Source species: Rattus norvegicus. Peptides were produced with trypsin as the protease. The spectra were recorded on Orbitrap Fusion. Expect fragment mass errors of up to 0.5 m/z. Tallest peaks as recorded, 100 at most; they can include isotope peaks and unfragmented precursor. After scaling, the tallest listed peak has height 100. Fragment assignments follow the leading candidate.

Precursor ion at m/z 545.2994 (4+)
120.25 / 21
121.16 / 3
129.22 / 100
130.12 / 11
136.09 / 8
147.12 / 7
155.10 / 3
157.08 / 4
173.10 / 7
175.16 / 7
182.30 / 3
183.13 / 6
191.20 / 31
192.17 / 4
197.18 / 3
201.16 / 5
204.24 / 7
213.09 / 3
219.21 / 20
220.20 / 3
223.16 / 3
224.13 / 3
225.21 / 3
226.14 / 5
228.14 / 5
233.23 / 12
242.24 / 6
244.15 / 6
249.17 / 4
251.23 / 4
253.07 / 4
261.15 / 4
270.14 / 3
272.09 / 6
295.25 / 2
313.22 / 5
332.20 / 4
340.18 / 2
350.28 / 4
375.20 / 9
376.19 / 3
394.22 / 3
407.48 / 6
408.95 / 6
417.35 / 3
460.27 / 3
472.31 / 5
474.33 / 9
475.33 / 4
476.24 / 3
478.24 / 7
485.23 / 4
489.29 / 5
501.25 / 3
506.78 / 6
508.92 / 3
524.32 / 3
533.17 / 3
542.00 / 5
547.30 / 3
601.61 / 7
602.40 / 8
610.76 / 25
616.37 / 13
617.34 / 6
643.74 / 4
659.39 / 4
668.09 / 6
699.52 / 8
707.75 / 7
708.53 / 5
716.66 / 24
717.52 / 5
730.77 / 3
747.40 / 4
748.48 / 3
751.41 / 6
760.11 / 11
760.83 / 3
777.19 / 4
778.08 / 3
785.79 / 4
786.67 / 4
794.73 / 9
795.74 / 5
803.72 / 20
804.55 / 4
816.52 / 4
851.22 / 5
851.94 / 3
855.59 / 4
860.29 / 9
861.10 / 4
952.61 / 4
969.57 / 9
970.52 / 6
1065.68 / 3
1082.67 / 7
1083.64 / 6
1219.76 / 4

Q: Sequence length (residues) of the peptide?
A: Residues: 20.

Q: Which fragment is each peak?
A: 147.12: y1 +K, 204.24: y2 +G, 375.20: y4 +GN, 489.29: y5 +N, 602.40: y6 +I, 699.52: y7 +P, 855.59: y8 +R, 969.57: y9 +N, 1082.67: y10 +L, 542.00: y10++, 1219.76: y11 +H, 610.76: y11++, 716.66: y13++ +PD, 760.11: y14++ +S, 803.72: y15++ +S, 860.29: y16++ +L, 242.24: b2 +IK, 313.22: b3 +A, 460.27: b4 +F, 747.40: b7 +LSS, 129.22: y1-H2O, 794.73: y15-H2O++, 225.21: b2-NH3, 295.25: b3-H2O, 120.25: immonium F, 376.19: y4 iso1, 970.52: y9 iso1, 1083.64: y10 iso1

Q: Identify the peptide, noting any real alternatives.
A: IKAFLSSPDHLNRPINGNGK
Match confidence: 0.99

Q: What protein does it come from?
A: Glutathione S-transferase P (Gstp1, P04906), residues 190 to 209 (other genes whose proteins hold it: 1).